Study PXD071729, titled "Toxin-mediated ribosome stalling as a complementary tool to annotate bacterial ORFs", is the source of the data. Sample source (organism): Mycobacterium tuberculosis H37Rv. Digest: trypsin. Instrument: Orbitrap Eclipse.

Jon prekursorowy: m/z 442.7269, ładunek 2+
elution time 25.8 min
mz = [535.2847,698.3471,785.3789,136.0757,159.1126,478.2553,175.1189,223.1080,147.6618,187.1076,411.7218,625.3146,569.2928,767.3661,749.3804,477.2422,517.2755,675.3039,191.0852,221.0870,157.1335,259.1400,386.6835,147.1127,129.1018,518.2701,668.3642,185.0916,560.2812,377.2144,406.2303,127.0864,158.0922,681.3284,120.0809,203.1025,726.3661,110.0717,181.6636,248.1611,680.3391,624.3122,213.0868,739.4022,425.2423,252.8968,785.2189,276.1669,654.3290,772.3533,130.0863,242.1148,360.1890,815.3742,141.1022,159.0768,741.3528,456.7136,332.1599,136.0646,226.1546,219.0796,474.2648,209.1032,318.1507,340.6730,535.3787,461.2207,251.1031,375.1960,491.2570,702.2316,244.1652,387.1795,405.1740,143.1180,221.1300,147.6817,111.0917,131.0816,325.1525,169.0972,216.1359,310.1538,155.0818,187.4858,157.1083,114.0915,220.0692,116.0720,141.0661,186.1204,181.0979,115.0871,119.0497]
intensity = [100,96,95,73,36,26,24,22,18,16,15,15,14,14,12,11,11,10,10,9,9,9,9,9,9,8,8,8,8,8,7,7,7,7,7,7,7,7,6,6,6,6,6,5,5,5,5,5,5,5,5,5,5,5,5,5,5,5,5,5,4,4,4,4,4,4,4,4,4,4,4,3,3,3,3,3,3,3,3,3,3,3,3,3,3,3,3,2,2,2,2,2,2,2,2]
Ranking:
1. VSYGTTTR (firm, 99%)
Cleavages seen: 6 of 7; From protein: Inactive dihydropteroate synthase 2 (folP2, P9WNC9); Location: 180-187; Taxon: Mycobacterium tuberculosis; Residues the ladder does not order: G4-T5
Fragment annotation:
ion	m/z
internal GT-CO	131.08
imm(Y)	136.08
internal GT-H2O	141.07
y1-H2O	157.11
y1-NH3	158.09
internal GT	159.08
a2	159.11
b2-H2O	169.10
y1	175.12
internal TT-H2O	185.09
b2	187.11
internal TT	203.10
internal SY-CO	223.11
internal SY	251.10
y2-NH3	259.14
y2	276.17
b3-H2O	332.16
y6-H2O^2	340.67
y3-NH3	360.19
y3	377.21
y5-H2O	517.28
y5	535.28
y6-H2O	680.34
y6	698.35
y7-H2O	767.37
y7	785.38